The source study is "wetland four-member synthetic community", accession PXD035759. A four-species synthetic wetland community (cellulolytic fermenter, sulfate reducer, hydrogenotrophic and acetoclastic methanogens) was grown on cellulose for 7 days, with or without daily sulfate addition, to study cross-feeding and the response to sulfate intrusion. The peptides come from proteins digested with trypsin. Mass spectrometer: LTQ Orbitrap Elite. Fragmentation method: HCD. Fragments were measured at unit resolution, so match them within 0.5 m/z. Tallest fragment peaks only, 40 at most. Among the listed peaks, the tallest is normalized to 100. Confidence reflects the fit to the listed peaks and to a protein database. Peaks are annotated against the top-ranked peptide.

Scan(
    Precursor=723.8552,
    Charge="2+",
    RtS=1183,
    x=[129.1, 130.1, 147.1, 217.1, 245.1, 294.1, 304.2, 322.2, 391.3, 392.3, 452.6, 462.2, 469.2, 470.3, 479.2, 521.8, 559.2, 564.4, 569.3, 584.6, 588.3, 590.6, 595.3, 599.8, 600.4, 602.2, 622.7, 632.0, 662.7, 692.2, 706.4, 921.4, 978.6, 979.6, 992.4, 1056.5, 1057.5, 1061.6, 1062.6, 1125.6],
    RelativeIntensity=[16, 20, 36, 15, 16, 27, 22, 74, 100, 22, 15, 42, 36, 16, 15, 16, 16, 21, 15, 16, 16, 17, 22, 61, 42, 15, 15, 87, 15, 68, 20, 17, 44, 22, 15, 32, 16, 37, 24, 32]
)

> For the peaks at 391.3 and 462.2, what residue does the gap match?
The step is 70.9; alanine (A) has residue mass 71.0 and matches it.

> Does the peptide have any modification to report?
Affirmative: oxidation on M4.

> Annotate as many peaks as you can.
y1-H2O: 129.1
y1-NH3: 130.1
y1: 147.1
y2 or a3: 294.1
b3-H2O: 304.2
b3: 322.2
y3: 391.3
y3 M+1: 392.3
y4: 462.2
b4: 469.2
y12 2+: 632.0
y9: 921.4
y10: 978.6
y10 M+1: 979.6
b11: 1056.5
b11 M+1: 1057.5
y11: 1125.6

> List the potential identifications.
1) ALHM(+15.99)GGDTSVAPFK | 0.99

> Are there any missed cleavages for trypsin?
Zero.

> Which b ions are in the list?
b3, b4 and b11.

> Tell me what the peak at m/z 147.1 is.
m/z 147.1 represents y1, namely the last residue (K), charge 1+.